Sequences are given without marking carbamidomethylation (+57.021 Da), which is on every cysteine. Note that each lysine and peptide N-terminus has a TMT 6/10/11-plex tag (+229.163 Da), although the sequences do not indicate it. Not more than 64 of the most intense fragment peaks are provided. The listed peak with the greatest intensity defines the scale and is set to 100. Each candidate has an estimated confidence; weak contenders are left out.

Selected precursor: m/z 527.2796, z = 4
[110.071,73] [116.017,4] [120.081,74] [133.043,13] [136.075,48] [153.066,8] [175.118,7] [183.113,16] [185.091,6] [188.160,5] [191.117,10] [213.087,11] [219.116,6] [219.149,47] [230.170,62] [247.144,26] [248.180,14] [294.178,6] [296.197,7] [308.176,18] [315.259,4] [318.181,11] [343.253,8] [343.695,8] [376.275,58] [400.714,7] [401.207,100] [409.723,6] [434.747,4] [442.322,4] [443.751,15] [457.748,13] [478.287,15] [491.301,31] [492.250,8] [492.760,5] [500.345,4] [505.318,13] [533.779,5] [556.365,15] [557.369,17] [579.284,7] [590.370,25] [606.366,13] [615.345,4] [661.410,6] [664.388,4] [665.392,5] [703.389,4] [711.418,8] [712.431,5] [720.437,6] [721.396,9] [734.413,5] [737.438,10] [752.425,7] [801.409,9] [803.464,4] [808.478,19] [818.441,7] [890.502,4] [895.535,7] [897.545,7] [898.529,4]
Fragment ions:
mz,ion
110.071,imm H
120.081,imm F
133.043,imm C(cam)
185.091,internal PD-CO
213.087,internal PD
230.170,cleaved tag
308.176,b3++
343.695,b4++
376.275,y1
401.207,b5++
409.723,y5++
457.748,b6++
478.287,b2
505.318,y2
579.284,b8-H2O++
606.366,y3
615.345,b3
721.396,y4
801.409,b5
818.441,y5
Rank 1: TFHADICTLPDTEK - 99%
Share of listed intensity explained: 52% | Cleavages seen: 10 of 13 | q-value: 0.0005 | Source protein: Albumin (ALB, P02769) | Position in protein: 531-544 | Protein's organism: Bos taurus | Measured neutral mass: 2105.089 Da | Peptide ends: one end was not made by the enzyme | Order not fixed by the main ion series: T1-F2, C7-L9

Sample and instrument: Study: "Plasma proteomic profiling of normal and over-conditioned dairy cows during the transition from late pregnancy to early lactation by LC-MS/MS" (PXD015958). The sample originates from Bos taurus. Sample details: strain: Holstein; material: blood plasma. Protein digestion was performed with trypsin. Instrument: Q Exactive Plus.